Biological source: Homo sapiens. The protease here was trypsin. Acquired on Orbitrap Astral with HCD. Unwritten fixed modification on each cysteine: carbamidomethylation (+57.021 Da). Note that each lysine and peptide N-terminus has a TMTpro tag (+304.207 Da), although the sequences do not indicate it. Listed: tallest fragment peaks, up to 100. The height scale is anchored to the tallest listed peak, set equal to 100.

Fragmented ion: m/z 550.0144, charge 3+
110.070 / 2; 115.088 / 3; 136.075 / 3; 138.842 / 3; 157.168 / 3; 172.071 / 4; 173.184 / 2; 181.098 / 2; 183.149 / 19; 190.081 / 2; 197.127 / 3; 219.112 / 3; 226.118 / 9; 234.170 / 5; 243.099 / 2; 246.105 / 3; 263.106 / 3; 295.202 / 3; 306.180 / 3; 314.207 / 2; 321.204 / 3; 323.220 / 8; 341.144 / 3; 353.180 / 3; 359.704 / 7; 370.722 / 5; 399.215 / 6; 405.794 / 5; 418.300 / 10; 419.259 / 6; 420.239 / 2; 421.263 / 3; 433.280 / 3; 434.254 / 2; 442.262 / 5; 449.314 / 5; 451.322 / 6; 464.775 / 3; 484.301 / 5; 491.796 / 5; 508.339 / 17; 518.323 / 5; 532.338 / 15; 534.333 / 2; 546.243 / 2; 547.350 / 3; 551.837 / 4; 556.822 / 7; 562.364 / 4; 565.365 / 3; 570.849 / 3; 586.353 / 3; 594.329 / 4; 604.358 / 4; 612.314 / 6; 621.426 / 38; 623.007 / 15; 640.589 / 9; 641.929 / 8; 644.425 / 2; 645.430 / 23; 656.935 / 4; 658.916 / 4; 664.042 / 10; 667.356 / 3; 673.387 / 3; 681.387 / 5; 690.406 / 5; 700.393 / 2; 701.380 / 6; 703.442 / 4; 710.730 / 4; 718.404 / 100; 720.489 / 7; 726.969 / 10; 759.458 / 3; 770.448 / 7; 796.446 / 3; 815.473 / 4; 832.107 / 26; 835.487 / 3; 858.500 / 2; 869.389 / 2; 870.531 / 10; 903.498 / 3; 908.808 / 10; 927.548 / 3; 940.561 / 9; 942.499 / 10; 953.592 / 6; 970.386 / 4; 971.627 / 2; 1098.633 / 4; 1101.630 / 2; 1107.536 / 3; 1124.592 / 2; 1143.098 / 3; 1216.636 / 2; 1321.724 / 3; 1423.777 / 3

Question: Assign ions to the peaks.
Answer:
451.322  y1
508.339  y2
621.426  y3
720.489  y4
418.300  b1
547.350  b2
604.358  b3
718.404  b4
815.473  b5
586.353  b3-18
700.393  b4-18
701.380  b4-17

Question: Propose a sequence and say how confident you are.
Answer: LEGNPIVLGK
Confidence: very high

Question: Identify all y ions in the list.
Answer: y1, y2, y3 and y4.